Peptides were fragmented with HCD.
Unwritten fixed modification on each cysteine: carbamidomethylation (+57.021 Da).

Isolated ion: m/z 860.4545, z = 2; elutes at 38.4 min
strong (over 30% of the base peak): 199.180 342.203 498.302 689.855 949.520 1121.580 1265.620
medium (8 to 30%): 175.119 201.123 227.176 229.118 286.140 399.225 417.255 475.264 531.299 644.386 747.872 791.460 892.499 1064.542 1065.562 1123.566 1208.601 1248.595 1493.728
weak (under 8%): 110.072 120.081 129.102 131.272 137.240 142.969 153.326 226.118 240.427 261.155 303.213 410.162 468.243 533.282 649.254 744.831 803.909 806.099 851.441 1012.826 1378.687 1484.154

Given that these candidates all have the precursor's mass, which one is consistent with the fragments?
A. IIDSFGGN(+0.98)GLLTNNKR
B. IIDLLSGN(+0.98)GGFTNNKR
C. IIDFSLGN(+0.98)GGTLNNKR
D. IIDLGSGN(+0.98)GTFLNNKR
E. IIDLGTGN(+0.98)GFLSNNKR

Answer: D (IIDLGSGN(+0.98)GTFLNNKR).

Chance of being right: 99%
Interpreted peaks:
| m/z | ion |
|---|---|
| 949.52 | y8 |
| 342.20 | b3 |
| 1265.62 | y12 |
| 199.18 | a2 |
| 1121.58 | y10 |
| 689.86 | y13(2+) |
| 175.12 | y1 |
| 1208.60 | y11 |
| 417.26 | y3 |
| 1064.54 | y9 |
| 644.39 | y5 |
| 227.18 | b2 |
| 229.12 | int(ID) |
| 286.14 | int(DLG) |
| 201.12 | int(ID-CO) |
| 1248.60 | y12-NH3 |
| 399.23 | int(IDLG) |
| 791.46 | y6 |
| 1493.73 | y14 |
| 531.30 | y4 |
| 892.50 | y7 |
| 475.26 | y8(2+) |
| 1378.69 | y13 |
| 851.44 | precursor-H2O(2+) |
| 803.91 | y15(2+) |
| 303.21 | y2 |
| 120.08 | imm(F) |